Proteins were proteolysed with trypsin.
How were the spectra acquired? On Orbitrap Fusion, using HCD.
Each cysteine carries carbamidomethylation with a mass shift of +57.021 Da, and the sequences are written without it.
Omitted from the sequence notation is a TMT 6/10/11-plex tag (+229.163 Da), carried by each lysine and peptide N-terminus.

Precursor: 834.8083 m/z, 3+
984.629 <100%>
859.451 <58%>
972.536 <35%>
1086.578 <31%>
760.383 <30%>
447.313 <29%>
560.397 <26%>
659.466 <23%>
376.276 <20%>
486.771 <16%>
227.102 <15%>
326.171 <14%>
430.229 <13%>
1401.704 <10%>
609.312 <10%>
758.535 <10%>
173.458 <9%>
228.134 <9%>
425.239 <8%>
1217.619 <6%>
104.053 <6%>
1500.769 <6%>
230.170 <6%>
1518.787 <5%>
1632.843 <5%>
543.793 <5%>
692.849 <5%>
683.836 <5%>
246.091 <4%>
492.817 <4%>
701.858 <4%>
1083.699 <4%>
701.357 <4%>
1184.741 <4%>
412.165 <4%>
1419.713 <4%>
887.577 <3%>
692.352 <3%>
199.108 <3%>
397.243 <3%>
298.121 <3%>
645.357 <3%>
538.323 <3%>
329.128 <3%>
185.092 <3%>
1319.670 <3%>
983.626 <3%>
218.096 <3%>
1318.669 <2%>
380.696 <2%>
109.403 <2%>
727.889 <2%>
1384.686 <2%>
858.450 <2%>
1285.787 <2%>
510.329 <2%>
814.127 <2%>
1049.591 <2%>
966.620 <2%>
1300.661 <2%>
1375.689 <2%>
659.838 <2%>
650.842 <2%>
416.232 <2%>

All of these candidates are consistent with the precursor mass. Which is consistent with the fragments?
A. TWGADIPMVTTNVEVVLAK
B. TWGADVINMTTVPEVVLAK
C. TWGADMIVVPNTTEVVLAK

B, TWGADVINMTTVPEVVLAK.

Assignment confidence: secure, 99%
Labelled peaks:
376.28: y1
447.31: y2
560.40: y3
659.47: y4
758.54: y5
887.58: y6
984.63: y7
492.82: y7++
1083.70: y8
1184.74: y9
1285.79: y10
645.36: b4
760.38: b5
859.45: b6
972.54: b7
1086.58: b8
1217.62: b9
1318.67: b10
1419.71: b11
1518.79: b12
966.62: y7-H2O
1300.66: b10-H2O
1401.70: b11-H2O
1500.77: b12-H2O
199.11: PE-CO internal
218.10: NM-CO internal
227.10: PE internal
228.13: IN internal
246.09: NM internal
326.17: VPE internal
425.24: VPEV internal
538.32: PEVVL internal
104.05: imm(M)
230.17: whole tag
1319.67: b10 isotope